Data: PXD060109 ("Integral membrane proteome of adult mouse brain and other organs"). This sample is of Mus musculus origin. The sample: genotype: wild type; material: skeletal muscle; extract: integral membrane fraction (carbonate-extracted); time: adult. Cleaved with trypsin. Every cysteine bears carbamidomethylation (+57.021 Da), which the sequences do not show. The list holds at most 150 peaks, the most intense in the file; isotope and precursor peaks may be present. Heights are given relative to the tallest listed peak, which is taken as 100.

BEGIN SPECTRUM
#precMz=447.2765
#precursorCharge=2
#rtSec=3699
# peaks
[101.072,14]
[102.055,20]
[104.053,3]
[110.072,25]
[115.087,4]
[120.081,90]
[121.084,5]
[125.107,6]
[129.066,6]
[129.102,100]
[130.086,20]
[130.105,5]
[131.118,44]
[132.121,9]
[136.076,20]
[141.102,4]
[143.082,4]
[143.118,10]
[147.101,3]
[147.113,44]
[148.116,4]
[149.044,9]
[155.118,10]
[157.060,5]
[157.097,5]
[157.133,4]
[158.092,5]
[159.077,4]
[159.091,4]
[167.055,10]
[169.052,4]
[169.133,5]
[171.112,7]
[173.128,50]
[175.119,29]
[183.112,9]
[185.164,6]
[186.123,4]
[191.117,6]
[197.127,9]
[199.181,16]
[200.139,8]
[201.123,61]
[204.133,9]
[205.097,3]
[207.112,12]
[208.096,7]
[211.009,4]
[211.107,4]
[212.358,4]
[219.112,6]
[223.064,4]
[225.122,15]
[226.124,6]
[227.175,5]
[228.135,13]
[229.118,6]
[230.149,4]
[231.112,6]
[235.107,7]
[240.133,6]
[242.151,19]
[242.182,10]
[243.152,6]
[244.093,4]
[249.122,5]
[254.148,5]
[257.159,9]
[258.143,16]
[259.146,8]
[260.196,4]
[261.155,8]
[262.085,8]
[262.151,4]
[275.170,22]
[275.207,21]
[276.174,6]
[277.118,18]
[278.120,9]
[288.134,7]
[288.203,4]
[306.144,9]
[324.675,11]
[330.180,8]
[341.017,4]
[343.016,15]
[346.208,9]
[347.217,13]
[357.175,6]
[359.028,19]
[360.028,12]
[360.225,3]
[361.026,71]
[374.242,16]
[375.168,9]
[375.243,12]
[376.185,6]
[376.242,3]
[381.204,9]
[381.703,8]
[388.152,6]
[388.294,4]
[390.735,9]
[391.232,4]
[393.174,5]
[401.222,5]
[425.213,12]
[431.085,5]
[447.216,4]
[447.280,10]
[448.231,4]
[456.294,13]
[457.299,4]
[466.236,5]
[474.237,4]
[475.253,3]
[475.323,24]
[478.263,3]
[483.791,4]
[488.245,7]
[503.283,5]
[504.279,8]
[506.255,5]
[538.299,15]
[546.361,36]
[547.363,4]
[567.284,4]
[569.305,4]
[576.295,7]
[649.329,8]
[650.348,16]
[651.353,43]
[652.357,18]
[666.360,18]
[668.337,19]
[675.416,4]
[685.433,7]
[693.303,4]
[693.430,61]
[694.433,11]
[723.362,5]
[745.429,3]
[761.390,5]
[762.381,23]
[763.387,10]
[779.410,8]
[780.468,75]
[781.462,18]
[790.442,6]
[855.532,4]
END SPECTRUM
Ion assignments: 120.08 Imm-F, 121.08 Imm-F iso1, 129.10 y_1-H2O, 130.09 y_1-NH3, 130.11 y_1-H2O iso1, 147.11 y_1, 148.12 y_1 iso1, 173.13 a_2, 183.11 b_2-H2O, 201.12 b_2, 275.21 y_2, 288.13 internal-SFA-H2O, 306.14 internal-SFA, 330.18 b_3-H2O, 347.22 y_6²⁺, 388.29 y_3, 390.74 y_7²⁺, 391.23 y_7²⁺ iso1, 393.17 internal-SFAS, 401.22 b_4-H2O, 475.32 y_4, 478.26 a_5, 488.25 b_5-H2O, 506.26 b_5, 546.36 y_5, 547.36 y_5 iso1, 675.42 y_6-H2O, 693.43 y_6, 694.43 y_6 iso1, 780.47 y_7
Assignment: LSFASLKK, probability 99%
Precursor error: +0.3 ppm
Intensity explained: 38%
Cleavages seen: 7 of 7
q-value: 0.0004
Observed mass: 892.538 Da
Order taken from the database: none